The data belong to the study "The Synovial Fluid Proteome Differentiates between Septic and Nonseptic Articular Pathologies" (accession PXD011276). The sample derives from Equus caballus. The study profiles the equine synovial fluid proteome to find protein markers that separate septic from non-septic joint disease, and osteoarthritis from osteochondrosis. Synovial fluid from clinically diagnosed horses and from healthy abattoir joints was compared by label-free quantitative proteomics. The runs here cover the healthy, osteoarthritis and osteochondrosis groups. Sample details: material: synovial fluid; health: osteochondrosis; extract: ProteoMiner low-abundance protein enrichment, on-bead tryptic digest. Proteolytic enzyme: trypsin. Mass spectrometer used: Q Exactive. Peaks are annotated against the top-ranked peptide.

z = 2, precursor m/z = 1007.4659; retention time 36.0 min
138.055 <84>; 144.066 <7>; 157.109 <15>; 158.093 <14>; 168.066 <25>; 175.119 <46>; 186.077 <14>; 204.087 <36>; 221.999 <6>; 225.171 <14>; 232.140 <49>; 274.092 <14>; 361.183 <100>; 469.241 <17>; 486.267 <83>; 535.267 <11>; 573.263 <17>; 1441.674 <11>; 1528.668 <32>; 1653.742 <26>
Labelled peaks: 175.119 y1, 232.140 y2, 361.183 y3, 573.263 y5, 1528.668 y13, 486.267 b4, 1441.674 b12, 1653.742 b14, 157.109 y1-H2O, 158.093 y1-NH3, 469.241 b4-NH3
Sequence: RITDNMFC(+57.02)AGFKPDEGR
Chance of being right: 0.90
Mods: carbamidomethylation on C8
Formula: C85H132N26O27S2
Monoisotopic mass: 2012.9197 Da
Backbone bonds with an ion: 5 of 16
Source protein: Prothrombin (F2, F7BFJ1)
Position in protein: 543-559
Protein's organism: Equus caballus
Observed mass: 2012.917 Da
Peptide ends: one end was not made by the enzyme